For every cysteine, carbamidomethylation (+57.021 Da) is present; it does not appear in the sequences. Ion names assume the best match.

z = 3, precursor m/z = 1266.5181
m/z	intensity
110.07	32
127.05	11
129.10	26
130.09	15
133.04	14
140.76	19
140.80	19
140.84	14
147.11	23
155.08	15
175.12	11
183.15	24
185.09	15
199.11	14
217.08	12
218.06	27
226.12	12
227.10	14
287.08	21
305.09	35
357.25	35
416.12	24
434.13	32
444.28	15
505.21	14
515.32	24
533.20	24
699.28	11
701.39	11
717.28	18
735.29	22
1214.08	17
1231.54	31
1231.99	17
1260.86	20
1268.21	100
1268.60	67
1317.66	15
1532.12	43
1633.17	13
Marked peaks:
H immonium: 110.07
y1-H2O: 129.10
y1-NH3: 130.09
a1: 133.04
y1: 147.11
internal PG: 155.08
internal SP: 185.09
internal TP: 199.11
internal SE: 217.08
b2: 218.06
internal PE: 227.10
b3-H2O: 287.08
b3: 305.09
y3: 357.25
b4-H2O: 416.12
b4: 434.13
y4: 444.28
a5: 505.21
y5: 515.32
b5: 533.20
y7: 701.39
b7-H2O: 717.28
b7: 735.29
prec-NH3³⁺: 1260.86
y13: 1317.66
y29²⁺: 1532.12
y31²⁺: 1633.17
Peptide: CGSEVTTPEN(+0.98)SSSPGMMDMHDDNSNQSSIADASPIK
Est. probability: 70%
Other contenders: CGSEVTTPENSSSPGMMDMHDDN(+0.98)SNQSSIADASPIK 10%
Positional isomers that this scan does not fully resolve.
Observed mass: 3796.532 Da

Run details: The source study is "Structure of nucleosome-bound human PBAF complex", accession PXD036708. Taxon: Homo sapiens. Peptides were generated by digestion with trypsin. Measured on Q Exactive (HCD).